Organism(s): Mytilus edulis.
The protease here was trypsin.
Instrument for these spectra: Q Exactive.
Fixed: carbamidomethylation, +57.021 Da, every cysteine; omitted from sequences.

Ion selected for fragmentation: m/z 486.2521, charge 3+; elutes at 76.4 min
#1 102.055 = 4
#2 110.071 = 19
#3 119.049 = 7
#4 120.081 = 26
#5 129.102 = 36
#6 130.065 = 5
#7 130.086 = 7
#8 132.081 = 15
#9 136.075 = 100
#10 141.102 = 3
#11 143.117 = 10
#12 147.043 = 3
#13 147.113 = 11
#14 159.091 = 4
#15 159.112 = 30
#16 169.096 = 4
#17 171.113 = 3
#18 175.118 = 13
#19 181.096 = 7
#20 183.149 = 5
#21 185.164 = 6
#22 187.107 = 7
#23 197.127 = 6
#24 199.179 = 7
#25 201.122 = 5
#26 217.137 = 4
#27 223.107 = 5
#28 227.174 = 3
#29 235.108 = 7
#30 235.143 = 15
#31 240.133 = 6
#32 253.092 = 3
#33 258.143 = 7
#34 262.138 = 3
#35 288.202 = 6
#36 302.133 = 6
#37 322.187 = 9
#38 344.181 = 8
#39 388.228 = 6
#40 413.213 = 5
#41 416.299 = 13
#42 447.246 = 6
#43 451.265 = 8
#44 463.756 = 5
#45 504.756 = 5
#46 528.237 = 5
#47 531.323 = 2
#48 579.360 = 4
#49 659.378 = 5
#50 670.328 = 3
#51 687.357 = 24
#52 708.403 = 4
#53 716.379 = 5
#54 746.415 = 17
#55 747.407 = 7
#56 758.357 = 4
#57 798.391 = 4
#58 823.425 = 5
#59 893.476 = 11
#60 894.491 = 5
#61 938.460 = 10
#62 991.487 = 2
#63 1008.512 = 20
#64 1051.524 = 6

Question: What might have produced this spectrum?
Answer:
1. VYSVDFSQDLRK, probability 95%

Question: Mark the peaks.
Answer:
- 120.081: imm(F)
- 129.102: y1-H2O
- 130.086: y1-NH3
- 136.075: imm(Y)
- 147.113: y1
- 235.143: a2
- 302.133: int. SVD
- 416.299: y3
- 447.246: y7²⁺
- 504.756: y8²⁺
- 531.323: y4
- 659.378: y5
- 670.328: y11-H2O²⁺
- 746.415: y6
- 893.476: y7
- 991.487: y8-NH3
- 1008.512: y8

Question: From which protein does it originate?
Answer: Dipeptidase (MEDL_5923, A0A8S3Q5G6), residues 112 to 123.

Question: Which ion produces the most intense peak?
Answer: m/z 136.075 is due to imm(Y), that is, the immonium ion of tyrosine.